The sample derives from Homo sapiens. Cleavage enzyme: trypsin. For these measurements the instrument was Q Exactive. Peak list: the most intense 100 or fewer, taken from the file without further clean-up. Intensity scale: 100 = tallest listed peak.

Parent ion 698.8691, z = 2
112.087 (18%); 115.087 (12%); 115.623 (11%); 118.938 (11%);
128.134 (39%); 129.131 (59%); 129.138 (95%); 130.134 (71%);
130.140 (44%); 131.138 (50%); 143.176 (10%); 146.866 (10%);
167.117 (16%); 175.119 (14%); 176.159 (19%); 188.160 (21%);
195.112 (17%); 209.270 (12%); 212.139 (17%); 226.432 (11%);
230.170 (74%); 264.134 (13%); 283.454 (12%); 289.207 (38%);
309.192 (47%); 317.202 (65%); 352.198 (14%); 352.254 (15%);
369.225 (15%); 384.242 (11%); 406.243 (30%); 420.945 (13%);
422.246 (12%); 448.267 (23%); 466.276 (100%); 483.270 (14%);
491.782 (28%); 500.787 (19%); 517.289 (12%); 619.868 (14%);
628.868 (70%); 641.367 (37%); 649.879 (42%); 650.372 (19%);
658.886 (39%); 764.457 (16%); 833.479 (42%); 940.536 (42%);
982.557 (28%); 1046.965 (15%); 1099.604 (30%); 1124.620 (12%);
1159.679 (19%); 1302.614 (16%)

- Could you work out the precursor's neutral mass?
  Neutral mass: 1395.724 Da; formula: (m/z − 1.00728) × 2.

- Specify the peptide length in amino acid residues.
  The peptide has 10 residues.

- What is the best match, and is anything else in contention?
  (+229.16)-SPPPRS(+79.97)PPPR (confidence 99%)

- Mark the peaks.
  - 466.276: y_4
- 129.138: reporter ion
- 230.170: tag ion
- 130.134: reporter ion
- 317.202: b_1
- 129.131: reporter ion
- 131.138: reporter ion
- 130.140: reporter ion
- 649.879: prec-H3PO4^2+
- 833.479: b_6-H3PO4
- 128.134: reporter ion
- 289.207: a_1
- 491.782: y_9-H3PO4^2+
- 982.557: y_9-H3PO4
- 448.267: y_4-H2O
- 112.087: Imm-R-NH3
- 764.457: b_5
- 369.225: y_3
- 175.119: y_1
- 352.198: y_3-NH3